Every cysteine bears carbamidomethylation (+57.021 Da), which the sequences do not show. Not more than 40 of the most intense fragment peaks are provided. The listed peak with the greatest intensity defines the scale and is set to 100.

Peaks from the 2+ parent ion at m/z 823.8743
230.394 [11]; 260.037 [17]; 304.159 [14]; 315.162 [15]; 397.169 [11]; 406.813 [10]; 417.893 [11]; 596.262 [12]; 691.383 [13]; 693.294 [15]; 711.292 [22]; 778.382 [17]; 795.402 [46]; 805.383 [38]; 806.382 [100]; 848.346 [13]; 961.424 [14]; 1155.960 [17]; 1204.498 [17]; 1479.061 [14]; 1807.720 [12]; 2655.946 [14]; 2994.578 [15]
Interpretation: SNLQDQLHDYEER (confidence 99%)
Mods: none; Elemental formula: C68H103N21O27; Precursor error: +0.5 ppm; Share of listed intensity explained: 23%; Bonds covered: 7 of 12; Measured neutral mass: 1645.734 Da
What each peak is: 304.159 = y2, 315.162 = b3, 596.262 = y4, 711.292 = y5, 848.346 = y6, 961.424 = y7, 1204.498 = y9

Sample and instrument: The biological material was derived from Mus musculus. The study examines how loss of the IQ-motif protein IQCN causes sperm head defects and fertilization failure. Calmodulin was immunoprecipitated from testes of wild-type and Iqcn knockout mice (two per group) and co-precipitated proteins were quantified label-free by LC-MS to find calmodulin-binding proteins altered by IQCN loss. Recorded for this sample: strain: C57BL/6J; material: testis; time: 8 weeks of age; extract: calmodulin immunoprecipitation eluate. Digestion of the proteins employed trypsin. Acquisition was done on Q Exactive HF. The software merged each recognised isotope cluster into one peak at charge 1.